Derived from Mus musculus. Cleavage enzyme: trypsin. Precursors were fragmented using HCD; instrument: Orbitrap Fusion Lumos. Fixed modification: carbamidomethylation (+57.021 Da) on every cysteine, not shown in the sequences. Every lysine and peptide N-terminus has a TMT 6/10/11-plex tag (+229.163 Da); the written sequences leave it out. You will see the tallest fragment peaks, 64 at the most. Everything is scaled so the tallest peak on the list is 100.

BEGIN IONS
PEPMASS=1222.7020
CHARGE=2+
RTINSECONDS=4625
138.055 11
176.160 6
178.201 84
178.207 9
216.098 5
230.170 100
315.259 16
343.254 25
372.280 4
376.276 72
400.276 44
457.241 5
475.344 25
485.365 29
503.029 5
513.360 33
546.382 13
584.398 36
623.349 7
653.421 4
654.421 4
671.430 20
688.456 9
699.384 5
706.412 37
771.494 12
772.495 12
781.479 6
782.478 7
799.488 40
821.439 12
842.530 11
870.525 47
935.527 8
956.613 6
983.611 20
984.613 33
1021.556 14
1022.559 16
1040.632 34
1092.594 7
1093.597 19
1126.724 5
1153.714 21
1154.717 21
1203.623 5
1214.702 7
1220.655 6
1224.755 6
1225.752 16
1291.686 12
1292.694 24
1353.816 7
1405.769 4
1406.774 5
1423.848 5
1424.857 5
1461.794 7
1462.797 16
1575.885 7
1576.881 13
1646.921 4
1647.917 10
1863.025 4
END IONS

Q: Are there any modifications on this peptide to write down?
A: The answer is no.

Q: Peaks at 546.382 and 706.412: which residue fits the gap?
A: The residue mass of cysteine (C) with carbamidomethylation is 160.031, which matches the gap of 160.030.

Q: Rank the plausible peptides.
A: IGIASQALGIAQASLDCAVK [99%]

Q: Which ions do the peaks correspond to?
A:
ion	m/z
int. SQ	216.098
tag ion	230.170
a1	315.259
b1	343.254
a2	372.280
y1	376.276
b2	400.276
y2	475.344
a3	485.365
b3	513.360
y3	546.382
b4	584.398
b5-18	653.421
b5	671.430
y4	706.412
a6	771.494
b6-18	781.479
b6	799.488
y5	821.439
a7	842.530
b7	870.525
b8	983.611
y7	1021.556
y7+i	1022.559
b9	1040.632
y8	1092.594
b10	1153.714
b10+i	1154.717
y9-17	1203.623
y9	1220.655
b11	1224.755
y10	1291.686
b13	1423.848
b13+i	1424.857
y12	1461.794

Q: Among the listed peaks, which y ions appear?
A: y1, y2, y3, y4, y5, y7, y8, y9, y10 and y12.

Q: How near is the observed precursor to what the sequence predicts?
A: The error is +0.8 ppm, given a calculated m/z of 1222.7010.